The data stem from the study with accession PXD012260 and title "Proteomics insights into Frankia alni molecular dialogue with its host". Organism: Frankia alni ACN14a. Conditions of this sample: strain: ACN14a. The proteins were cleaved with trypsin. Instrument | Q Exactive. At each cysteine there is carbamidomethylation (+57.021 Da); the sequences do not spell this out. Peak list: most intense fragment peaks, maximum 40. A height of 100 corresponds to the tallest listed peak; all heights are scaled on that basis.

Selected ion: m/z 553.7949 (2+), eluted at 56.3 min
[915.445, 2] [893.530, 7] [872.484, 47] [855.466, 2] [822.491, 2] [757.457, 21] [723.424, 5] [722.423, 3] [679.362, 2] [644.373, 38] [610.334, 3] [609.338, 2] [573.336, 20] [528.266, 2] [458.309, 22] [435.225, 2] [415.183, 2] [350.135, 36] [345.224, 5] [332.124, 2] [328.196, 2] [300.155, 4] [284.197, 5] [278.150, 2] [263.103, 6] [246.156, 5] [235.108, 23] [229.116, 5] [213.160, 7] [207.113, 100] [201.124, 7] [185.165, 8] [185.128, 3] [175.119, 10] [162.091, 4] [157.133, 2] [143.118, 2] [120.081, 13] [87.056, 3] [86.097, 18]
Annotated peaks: a2 = 207.11, y8 = 872.48, y6 = 644.37, b3 = 350.14, b2 = 235.11, y4 = 458.31, y7 = 757.46, y5 = 573.34, imm. L/I = 86.10, imm. F = 120.08, y1 = 175.12, internal-LV-CO = 185.17, internal-DL-CO = 201.12, internal-LV = 213.16, internal-FD = 263.10, y3 = 345.22, y2 = 246.16, internal-LVA = 284.20, internal-DL = 229.12, internal-DLA = 300.16, internal-LA = 185.13, internal-LA-CO = 157.13, y3-NH3 = 328.20, internal-DLAD = 415.18, b3-H2O = 332.12
Rank 1: SFDLADLVAR
Confidence: 99%
Modified residues: none
Elemental formula: C49H79N13O16
Calculated monoisotopic mass: 1105.5768 Da
Share of listed intensity explained: 91%
Cleavages seen: 8 of 9
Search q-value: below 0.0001
From protein: DNA polymerase I (polA, Q0RGY0)
Protein positions: 415-424
Observed mass: 1105.575 Da